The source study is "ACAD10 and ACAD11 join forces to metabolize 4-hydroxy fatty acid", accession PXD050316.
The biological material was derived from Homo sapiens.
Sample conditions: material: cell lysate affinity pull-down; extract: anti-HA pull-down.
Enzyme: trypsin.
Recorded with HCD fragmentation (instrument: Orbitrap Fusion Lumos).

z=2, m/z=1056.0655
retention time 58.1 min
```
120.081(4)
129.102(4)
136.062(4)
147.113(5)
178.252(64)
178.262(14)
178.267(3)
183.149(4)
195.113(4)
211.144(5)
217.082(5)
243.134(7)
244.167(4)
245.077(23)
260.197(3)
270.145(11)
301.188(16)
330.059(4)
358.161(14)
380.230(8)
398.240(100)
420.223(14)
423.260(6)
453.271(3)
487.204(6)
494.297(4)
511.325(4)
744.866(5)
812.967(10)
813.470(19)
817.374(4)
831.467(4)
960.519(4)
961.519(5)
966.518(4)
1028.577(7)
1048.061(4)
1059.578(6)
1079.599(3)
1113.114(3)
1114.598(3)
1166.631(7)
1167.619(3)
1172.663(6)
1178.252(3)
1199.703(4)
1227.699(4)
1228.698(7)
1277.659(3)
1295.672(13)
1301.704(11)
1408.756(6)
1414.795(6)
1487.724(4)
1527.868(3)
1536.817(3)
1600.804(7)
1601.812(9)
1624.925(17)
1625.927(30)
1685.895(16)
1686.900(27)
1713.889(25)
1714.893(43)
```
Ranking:
  DELEPLLELVEQGIIPPGK with a sodium ion in place of a proton (+21.982 Da) (unlocalised) (high)
Protein: Something about silencing protein 10 (UTP3, Q9NQZ2); Residues: 242-260
Peak annotations:
y1-H2O+ 129.102
y1+ 147.113
int PL-CO 183.149
int PP 195.113
int PL 211.144
a2+ 217.082
int EL 243.134
b2+ 245.077
y3+ 301.188
b3+ 358.161
y4-H2O+ 380.230
y4+ 398.240
int LEPL 453.271
b4+ 487.204
y5-NH3+ 494.297
y5+ 511.325
y15++ 812.967
y15++ iso1 813.470
y9+ 960.519
y10+ 1059.578
y11+ 1172.663
y12+ 1301.704
y13+ 1414.795
b13+ 1487.724
y14+ 1527.868
b14+ 1600.804
b14+ iso1 1601.812
y15+ 1624.925
y15+ iso1 1625.927
a15+ 1685.895
a15+ iso1 1686.900
b15+ 1713.889
b15+ iso1 1714.893